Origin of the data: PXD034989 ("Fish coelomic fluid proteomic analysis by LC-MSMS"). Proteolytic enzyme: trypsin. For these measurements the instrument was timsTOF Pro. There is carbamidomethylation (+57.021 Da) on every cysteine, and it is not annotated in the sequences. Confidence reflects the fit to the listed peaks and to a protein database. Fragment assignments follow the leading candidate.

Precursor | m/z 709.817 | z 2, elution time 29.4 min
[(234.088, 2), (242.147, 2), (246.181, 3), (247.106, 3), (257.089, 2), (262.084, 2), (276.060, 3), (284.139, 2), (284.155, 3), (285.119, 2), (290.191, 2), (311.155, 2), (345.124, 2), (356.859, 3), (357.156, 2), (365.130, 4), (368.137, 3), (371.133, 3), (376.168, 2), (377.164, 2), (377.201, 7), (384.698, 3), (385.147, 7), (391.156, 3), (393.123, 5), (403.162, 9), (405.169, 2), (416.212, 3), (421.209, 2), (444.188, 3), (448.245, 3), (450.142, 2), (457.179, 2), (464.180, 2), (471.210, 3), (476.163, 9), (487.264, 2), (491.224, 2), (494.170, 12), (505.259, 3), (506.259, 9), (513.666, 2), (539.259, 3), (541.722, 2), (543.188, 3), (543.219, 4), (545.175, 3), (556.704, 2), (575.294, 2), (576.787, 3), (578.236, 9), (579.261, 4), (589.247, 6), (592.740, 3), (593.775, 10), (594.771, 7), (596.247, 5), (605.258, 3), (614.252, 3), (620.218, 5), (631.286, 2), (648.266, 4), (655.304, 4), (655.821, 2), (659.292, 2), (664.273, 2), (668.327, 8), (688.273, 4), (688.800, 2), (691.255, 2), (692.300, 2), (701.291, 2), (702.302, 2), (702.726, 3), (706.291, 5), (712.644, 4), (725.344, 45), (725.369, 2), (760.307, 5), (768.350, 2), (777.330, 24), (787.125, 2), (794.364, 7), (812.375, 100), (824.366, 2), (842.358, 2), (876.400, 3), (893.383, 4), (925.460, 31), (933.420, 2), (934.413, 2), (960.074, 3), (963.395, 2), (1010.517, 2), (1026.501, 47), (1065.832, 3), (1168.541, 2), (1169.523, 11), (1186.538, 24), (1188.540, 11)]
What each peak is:
mz,ion
377.20,y3
448.25,y4
505.26,y5
668.33,y6
725.34,y7
812.38,y8
925.46,y9
1026.50,y10
1186.54,y11
593.78,y11^2
659.29,y12^2
393.12,b3
494.17,b4
794.36,y8-18
1168.54,y11-18
1169.52,y11-17
476.16,b4-18
589.25,b5-18
365.13,a3
701.29,precursor-17^2
234.09,int. CT-28
262.08,int. CT
421.21,int. ISGY
Peptide candidates:
#1 TMCTISGYGATEK, probability 0.99
Elemental formula: C58H95N15O22S2
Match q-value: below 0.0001